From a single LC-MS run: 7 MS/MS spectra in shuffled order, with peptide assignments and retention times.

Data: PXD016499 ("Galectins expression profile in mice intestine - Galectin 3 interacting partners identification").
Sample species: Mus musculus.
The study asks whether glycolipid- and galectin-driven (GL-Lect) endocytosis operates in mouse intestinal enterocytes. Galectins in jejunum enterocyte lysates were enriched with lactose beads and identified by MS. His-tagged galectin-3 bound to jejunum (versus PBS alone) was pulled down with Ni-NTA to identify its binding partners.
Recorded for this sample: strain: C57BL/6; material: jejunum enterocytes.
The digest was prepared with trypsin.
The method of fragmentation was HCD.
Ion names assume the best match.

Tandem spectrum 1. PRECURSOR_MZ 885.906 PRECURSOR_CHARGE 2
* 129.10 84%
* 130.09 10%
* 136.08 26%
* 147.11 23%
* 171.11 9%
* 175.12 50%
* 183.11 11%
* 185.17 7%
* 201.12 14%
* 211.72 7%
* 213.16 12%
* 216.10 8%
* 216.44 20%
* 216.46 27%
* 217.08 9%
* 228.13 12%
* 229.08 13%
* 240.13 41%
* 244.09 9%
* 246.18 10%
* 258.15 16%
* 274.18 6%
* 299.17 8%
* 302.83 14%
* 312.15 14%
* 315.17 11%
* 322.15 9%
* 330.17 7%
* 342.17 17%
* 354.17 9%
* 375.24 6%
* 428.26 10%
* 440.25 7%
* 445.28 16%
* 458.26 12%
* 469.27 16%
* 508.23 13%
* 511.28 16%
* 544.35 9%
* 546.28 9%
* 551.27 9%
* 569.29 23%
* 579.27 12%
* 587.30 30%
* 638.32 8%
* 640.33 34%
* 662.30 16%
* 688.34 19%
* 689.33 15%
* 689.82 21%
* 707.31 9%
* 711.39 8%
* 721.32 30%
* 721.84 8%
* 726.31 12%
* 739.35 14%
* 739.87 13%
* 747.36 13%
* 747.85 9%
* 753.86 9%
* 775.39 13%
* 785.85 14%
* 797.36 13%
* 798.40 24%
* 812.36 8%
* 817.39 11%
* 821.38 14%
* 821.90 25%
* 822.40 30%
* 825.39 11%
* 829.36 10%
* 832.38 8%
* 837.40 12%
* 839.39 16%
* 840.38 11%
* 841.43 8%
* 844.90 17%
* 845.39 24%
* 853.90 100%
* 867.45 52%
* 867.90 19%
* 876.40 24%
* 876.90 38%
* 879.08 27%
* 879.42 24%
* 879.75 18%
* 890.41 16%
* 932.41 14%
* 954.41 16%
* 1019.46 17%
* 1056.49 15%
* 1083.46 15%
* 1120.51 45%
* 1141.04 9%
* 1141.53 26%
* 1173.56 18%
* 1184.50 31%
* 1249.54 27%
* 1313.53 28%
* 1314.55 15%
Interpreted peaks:
ion	m/z
y1+	175.12
b2-H2O+	183.11
b2+	201.12
b3-H2O+	312.15
y2+	322.15
b3+	330.17
b4-H2O+	440.25
b4+	458.26
y3+	508.23
b5-H2O+	569.29
y4+	579.27
b5+	587.30
b6+	688.34
y11-CH4SO++	689.33
y11-CH4SO++ iso1	689.82
y11++	721.32
y5+	726.31
y6-CH4SO+	775.39
y12++	785.85
y13-CH4SO++	797.36
b7+	817.39
y13++	829.36
y6+	839.39
p-CH4SO++	853.90
p-H2O++	876.90
b8+	932.41
y7+	954.41
y8-CH4SO+	1019.46
y8+	1083.46
y9-CH4SO+	1120.51
y9+	1184.50
y10+	1313.53
Leading candidate: LSEKETEDLM[Oxidation]AWM[Oxidation]R (confidence 0.99)
Recorded at 49.1 min

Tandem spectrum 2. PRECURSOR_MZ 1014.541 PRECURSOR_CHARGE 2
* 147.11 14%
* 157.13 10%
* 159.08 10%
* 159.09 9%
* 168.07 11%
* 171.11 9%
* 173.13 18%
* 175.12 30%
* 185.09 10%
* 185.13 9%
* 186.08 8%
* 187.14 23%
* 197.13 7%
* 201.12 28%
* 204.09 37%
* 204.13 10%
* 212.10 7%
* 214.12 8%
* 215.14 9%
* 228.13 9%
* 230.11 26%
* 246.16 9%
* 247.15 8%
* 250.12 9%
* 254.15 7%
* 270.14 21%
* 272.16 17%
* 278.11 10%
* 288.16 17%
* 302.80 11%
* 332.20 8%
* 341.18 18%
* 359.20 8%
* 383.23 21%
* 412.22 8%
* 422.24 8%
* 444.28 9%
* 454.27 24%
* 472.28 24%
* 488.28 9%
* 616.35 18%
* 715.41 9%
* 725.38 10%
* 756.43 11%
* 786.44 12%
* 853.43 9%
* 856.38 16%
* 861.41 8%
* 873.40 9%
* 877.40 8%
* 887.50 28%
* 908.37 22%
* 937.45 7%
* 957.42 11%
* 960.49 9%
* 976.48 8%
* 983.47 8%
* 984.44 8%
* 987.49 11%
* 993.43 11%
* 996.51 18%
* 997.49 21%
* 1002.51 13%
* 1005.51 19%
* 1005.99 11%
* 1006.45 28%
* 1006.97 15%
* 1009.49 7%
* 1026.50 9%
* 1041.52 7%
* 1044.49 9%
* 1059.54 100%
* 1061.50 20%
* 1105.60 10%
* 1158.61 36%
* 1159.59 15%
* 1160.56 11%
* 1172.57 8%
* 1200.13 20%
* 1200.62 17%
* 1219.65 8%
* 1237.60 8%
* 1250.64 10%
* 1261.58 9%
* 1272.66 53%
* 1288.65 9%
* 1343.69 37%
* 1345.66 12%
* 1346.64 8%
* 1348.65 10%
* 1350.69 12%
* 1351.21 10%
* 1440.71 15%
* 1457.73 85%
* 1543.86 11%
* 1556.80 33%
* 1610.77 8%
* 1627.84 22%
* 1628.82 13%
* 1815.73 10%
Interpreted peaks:
ion	m/z
int LA-CO	157.13
int AV	171.11
a2+	173.13
y1+	175.12
int LA	185.13
b2+	201.12
int VN	214.12
int VQ	228.13
y2+	246.16
b3-H2O+	270.14
b3+	288.16
b4-H2O+	383.23
a5+	444.28
b5-H2O+	454.27
b5+	472.28
y4+	488.28
y5+	616.35
y6+	715.41
b8+	756.43
y7+	786.44
y8+	887.50
y10+	1059.54
y11+	1158.61
y12+	1272.66
y13+	1343.69
y14-NH3+	1440.71
y14+	1457.73
y15+	1556.80
y16+	1627.84
Leading candidate: SLSLAVNANVGDTAVQELAR (confidence 0.99)
Recorded at 76.9 min

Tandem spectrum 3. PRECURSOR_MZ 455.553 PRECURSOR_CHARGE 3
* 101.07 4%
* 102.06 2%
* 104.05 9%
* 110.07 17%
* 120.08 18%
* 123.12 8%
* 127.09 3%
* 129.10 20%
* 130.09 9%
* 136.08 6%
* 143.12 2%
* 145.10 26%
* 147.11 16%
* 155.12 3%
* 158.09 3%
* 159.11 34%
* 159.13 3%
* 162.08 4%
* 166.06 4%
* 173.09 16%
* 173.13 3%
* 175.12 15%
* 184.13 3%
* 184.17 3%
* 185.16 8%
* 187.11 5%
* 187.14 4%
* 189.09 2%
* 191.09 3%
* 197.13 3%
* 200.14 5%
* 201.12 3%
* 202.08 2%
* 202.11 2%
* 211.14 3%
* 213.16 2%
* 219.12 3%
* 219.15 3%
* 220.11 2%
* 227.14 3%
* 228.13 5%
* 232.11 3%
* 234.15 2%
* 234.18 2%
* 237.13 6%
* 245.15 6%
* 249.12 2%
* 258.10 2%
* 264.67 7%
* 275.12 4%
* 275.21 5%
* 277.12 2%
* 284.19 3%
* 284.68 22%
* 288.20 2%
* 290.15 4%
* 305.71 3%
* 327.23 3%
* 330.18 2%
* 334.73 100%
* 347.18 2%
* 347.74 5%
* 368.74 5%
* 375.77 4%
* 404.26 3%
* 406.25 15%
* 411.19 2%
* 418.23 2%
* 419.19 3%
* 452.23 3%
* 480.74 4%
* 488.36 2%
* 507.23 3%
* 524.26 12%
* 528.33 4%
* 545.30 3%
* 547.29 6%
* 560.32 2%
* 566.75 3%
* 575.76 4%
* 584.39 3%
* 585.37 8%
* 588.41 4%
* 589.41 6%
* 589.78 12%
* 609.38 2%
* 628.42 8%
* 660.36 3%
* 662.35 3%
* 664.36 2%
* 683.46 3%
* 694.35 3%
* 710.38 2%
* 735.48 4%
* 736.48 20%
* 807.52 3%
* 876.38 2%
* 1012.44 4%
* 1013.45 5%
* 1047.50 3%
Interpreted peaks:
ion	m/z
immonium Q	101.07
immonium E	102.06
immonium M	104.05
y1-NH3+	158.09
a2+	159.11
y1+	175.12
b2+	187.11
y2+	290.15
y3+	419.19
y7++	452.23
y8++	480.74
y9++	524.26
y4+	547.29
y10++	589.78
y5+	660.36
y9+	1047.50
Leading candidate: SVMSGDQLKEDR (confidence 0.99)
Recorded at 28.5 min

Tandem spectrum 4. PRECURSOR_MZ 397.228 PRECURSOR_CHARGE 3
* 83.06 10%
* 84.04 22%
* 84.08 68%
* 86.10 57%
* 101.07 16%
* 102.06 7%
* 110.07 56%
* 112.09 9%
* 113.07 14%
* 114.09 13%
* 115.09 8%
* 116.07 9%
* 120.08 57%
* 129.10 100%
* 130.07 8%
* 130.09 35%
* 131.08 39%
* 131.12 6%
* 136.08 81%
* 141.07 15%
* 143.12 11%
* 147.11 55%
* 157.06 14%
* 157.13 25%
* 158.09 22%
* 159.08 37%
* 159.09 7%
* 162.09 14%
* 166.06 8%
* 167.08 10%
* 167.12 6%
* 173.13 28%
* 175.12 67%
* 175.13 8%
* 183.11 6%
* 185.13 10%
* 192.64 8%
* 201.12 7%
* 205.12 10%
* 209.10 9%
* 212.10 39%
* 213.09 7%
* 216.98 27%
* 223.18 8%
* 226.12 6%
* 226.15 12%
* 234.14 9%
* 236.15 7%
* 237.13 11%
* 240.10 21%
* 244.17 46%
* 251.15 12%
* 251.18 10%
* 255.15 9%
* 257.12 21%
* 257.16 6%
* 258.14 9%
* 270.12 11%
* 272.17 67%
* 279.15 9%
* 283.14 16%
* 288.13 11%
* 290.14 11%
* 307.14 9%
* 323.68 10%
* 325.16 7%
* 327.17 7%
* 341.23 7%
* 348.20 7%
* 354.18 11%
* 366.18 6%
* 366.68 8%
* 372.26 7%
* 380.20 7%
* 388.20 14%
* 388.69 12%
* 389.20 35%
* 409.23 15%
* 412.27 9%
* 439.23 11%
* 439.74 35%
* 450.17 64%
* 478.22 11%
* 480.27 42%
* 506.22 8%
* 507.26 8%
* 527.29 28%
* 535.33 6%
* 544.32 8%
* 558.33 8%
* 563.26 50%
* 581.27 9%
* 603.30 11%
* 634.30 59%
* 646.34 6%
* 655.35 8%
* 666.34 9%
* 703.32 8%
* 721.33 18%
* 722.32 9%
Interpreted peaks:
ion	m/z
immonium Q-NH3	84.04
immonium K-NH3	84.08
immonium L/I	86.10
immonium Q	101.07
immonium R-NH3	112.09
y1-H2O+	129.10
y1-NH3+	130.09
immonium Y	136.08
y1+	147.11
y2-H2O+	226.15
y2+	244.17
b5-H2O++	255.15
y5-NH3++	323.68
b3+	341.23
y3+	372.26
b4+	412.27
b5+	527.29
y4+	535.33
b6+	655.35
Leading candidate: LRAADQYKPK (confidence 0.98)
Recorded at 20.2 min

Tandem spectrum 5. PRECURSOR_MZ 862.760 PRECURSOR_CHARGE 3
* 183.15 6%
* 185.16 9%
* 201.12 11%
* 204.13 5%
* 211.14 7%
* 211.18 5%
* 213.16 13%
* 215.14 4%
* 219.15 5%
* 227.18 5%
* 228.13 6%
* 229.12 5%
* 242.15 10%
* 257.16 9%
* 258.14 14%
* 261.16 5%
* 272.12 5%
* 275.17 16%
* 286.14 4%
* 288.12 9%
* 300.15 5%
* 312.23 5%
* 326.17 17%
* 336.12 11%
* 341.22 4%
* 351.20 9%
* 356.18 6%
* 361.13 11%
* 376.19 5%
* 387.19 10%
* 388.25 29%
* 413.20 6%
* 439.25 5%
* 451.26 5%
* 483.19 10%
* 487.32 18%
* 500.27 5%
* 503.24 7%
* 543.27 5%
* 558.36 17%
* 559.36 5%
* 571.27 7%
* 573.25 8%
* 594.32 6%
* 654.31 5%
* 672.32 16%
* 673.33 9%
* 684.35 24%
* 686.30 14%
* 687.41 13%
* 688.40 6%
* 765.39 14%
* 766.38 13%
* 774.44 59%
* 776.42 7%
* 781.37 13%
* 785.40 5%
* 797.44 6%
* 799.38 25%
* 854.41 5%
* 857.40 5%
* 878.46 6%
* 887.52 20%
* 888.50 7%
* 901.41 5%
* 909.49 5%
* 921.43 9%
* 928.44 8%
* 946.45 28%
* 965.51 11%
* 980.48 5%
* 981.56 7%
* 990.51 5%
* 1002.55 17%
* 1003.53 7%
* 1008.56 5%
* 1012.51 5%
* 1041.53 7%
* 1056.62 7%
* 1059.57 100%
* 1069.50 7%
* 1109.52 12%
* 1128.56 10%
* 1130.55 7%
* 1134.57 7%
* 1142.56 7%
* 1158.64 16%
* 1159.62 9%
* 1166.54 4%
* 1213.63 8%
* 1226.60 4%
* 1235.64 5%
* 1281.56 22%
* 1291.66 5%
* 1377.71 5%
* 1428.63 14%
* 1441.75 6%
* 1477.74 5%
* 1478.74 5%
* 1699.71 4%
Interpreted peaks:
ion	m/z
int PI-CO	183.15
int VI-CO	185.16
int IS	201.12
int PI	211.14
int VI	213.16
int ID	229.12
int IQ	242.15
y2-NH3+	258.14
int VGD	272.12
y2+	275.17
int GDI	286.14
int SEA	288.12
int EAV	300.15
int PID	326.17
int YGD	336.12
int VIQ	341.22
b4+	361.13
int DLF	376.19
int SEAV	387.19
y3+	388.25
int DSPI	413.20
int PIDL	439.25
int FYGD	483.19
y4+	487.32
a6+	543.27
y5+	558.36
b6+	571.27
b7+	686.30
y6+	687.41
y7+	774.44
b8-H2O+	781.37
b8+	799.38
y8+	887.52
b9-H2O+	928.44
b9+	946.45
y9+	1002.55
y10+	1059.57
b10+	1109.52
y11+	1158.64
b11+	1166.54
b12+	1281.56
b13+	1428.63
y14+	1477.74
y14+ iso1	1478.74
Leading candidate: ASDSPIDLFYGDFVGDISEAVIQK (confidence 0.99)
Recorded at 105.8 min

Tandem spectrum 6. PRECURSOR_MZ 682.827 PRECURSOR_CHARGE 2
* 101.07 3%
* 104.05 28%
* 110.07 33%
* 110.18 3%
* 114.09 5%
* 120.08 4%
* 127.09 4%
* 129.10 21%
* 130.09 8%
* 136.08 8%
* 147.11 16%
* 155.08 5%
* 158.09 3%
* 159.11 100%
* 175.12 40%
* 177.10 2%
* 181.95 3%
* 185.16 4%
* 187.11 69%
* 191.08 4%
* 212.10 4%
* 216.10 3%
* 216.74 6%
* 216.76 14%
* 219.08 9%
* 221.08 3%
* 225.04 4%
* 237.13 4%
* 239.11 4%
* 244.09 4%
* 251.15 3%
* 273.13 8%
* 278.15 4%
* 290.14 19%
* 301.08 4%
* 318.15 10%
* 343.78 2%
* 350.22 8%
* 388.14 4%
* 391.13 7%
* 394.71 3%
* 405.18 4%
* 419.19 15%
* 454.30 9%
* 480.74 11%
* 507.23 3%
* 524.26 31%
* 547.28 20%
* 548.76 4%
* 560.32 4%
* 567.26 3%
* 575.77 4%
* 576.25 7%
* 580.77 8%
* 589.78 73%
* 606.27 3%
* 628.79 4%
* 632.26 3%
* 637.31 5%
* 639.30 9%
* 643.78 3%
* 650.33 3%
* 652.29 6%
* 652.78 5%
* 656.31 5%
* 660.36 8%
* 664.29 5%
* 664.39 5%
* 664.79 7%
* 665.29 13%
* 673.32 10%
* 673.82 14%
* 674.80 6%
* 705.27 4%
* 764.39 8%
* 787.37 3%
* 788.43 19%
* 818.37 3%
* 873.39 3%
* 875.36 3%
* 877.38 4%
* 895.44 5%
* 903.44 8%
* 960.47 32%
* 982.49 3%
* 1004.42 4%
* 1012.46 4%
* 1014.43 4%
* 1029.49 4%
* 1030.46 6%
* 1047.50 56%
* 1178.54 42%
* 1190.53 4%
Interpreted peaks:
ion	m/z
immonium Q	101.07
immonium M	104.05
y1-NH3+	158.09
a2+	159.11
y1+	175.12
b2+	187.11
int MS-CO	191.08
int DQ-CO	216.10
int MS	219.08
int DQ	244.09
y2+	290.14
b3+	318.15
int SGDQ	388.14
int MSGD	391.13
y6++	394.71
b4+	405.18
y3+	419.19
y8++	480.74
y9++	524.26
y4+	547.28
y10-H2O++	580.77
y10++	589.78
y11++	639.30
y5+	660.36
p-H2O++	673.82
b7+	705.27
y6+	788.43
b8+	818.37
y7+	903.44
y8+	960.47
y9-H2O+	1029.49
y9-NH3+	1030.46
y9+	1047.50
y10+	1178.54
b11+	1190.53
Leading candidate: SVMSGDQLKEDR (confidence 0.99)
Recorded at 28.5 min

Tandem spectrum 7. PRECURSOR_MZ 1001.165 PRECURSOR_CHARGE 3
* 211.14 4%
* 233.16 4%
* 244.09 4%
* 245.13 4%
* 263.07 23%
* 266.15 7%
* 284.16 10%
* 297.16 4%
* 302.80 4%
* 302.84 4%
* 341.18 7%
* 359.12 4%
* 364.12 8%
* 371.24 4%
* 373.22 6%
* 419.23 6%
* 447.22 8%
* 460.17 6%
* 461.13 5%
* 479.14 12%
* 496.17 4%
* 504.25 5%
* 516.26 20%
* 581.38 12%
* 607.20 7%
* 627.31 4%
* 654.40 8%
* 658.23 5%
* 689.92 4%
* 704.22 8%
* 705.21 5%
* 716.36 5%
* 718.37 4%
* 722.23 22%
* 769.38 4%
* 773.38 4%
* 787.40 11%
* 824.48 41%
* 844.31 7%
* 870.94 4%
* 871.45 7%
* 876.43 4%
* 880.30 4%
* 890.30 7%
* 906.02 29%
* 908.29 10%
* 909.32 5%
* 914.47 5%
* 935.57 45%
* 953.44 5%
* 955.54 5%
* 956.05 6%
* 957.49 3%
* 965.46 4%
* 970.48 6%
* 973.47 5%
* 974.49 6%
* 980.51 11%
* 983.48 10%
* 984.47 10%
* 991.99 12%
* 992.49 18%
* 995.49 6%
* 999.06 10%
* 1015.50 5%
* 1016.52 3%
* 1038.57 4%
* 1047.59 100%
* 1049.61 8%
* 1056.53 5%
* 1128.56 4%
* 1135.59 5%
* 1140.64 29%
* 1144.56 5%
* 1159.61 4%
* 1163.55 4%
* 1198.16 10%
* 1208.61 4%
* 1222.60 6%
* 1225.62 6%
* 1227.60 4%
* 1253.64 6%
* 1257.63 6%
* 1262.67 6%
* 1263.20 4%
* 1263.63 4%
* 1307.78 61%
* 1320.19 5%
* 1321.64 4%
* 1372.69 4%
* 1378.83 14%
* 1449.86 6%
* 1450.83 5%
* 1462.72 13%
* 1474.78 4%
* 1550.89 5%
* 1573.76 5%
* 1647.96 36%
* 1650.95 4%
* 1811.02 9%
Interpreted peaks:
ion	m/z
int PL	211.14
int DQ	244.09
int PF	245.13
b2+	263.07
int PSV-H2O	266.15
int PSV	284.16
int PTAA	341.18
int DQD	359.12
b3+	364.12
y3+	371.24
int PFK	373.22
int PSVY	447.22
int DTDQ	460.17
b4-H2O+	461.13
b4+	479.14
y5+	581.38
b5+	607.20
y12++	654.40
b6-CH4SO+	658.23
y13++	689.92
b6-H2O+	704.22
b6-NH3+	705.21
b6+	722.23
y16++	824.48
b7-CH4SO+	844.31
b7-H2O+	890.30
y17++	906.02
y9+	935.57
y18++	955.54
p-NH3+++	995.49
y19++	999.06
y20-H2O++	1038.57
y20++	1047.59
y21++	1140.64
y22++	1198.16
y12+	1307.78
y13+	1378.83
y14+	1449.86
y15+	1550.89
y16+	1647.96
y17+	1811.02
Leading candidate: M[Oxidation]DTDQDWPSVYPTAAPFKPSAVPLPVR (confidence 0.99)
Recorded at 84.9 min